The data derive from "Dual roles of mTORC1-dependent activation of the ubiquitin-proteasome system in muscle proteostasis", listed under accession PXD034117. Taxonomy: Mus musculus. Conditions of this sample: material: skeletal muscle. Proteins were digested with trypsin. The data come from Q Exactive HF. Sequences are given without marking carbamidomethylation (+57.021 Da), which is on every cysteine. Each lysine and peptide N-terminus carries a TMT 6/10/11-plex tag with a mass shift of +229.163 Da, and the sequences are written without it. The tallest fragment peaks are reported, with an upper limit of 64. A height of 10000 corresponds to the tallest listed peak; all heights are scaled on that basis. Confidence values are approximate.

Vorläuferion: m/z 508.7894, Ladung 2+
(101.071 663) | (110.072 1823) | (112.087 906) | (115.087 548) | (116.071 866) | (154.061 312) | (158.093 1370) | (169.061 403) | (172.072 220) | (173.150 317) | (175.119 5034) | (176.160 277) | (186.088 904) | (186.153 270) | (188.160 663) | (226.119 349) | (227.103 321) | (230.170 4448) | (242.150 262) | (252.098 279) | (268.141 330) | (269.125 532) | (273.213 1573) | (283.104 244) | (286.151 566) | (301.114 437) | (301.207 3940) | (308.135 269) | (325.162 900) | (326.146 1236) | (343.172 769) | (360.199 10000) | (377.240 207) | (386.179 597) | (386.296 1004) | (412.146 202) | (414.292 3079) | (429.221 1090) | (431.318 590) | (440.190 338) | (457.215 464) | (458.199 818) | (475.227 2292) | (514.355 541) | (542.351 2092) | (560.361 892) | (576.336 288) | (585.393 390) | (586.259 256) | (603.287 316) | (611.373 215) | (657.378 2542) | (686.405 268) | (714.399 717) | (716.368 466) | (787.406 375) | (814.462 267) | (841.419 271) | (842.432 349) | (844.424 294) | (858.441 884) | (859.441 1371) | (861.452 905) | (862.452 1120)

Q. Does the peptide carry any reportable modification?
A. Yes, it has deamidation on N4.

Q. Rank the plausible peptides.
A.
- ALQN[Deamidated]GQR - 99%

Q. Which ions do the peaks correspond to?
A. 101.07 imm. Q, 112.09 imm. R-NH3, 158.09 y1-NH3, 175.12 y1, 186.09 GQ internal, 230.17 cleaved tag, 242.15 LQ internal, 273.21 a1, 286.15 y2-NH3, 301.11 QN[Deamidated]G internal, 301.21 b1, 343.17 y3-NH3, 360.20 y3, 386.30 a2, 414.29 b2, 457.22 y4-H2O, 458.20 y4-NH3, 475.23 y4, 514.36 a3, 542.35 b3, 586.26 y5-NH3, 603.29 y5, 657.38 b4, 686.41 a5, 714.40 b5, 716.37 y6

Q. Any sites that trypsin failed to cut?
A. No site was missed.

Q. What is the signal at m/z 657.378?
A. Peak m/z 657.378 -> b4: the first 4 residues (ALQN), charge 1+.

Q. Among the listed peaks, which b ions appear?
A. b1, b2, b3, b4 and b5.